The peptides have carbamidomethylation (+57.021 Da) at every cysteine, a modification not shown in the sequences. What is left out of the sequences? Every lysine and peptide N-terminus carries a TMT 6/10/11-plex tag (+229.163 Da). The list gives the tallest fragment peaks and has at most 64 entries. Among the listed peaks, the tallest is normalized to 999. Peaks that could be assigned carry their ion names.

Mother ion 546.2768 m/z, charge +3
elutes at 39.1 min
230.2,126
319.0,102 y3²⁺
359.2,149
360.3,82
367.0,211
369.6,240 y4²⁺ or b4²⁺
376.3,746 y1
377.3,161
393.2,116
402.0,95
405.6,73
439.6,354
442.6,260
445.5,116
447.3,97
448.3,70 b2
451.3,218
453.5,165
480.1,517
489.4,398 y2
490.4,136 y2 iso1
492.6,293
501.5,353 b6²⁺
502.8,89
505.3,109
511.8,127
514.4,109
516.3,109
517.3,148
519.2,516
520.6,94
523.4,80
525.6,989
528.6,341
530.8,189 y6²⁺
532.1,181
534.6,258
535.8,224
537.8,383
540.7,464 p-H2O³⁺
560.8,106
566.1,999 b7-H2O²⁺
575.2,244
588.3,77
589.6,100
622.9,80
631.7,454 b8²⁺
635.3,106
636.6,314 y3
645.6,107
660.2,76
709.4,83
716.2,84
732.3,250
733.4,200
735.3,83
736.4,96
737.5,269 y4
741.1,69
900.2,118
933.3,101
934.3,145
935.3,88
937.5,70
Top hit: M[Oxidation]AECYTM[Oxidation]LK
Assignment confidence: very strong, 99%
Molecular formula: C64[13C]8H119N13[15N]2O21S3
Monoisotopic mass: 1635.8076 Da
Bonds covered: 6 of 8
Source protein: Anaphase-promoting complex subunit 7 (ANAPC7, Q9UJX3)
Residues: 108-116
Taxon: Homo sapiens
Precursor neutral mass: 1635.809 Da

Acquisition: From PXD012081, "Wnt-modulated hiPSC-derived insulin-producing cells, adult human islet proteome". The sample was obtained from Homo sapiens. Conditions of this sample: run type: fraction series; material: hiPSC-derived pancreatic endocrine cells and adult pancreatic islets (mixed in TMT pool); extract: basic pH reversed-phase peptide fraction. The protease here was trypsin. MS/MS on Orbitrap Fusion, fragmentation by CID. Fragment m/z values are accurate only to about 0.5.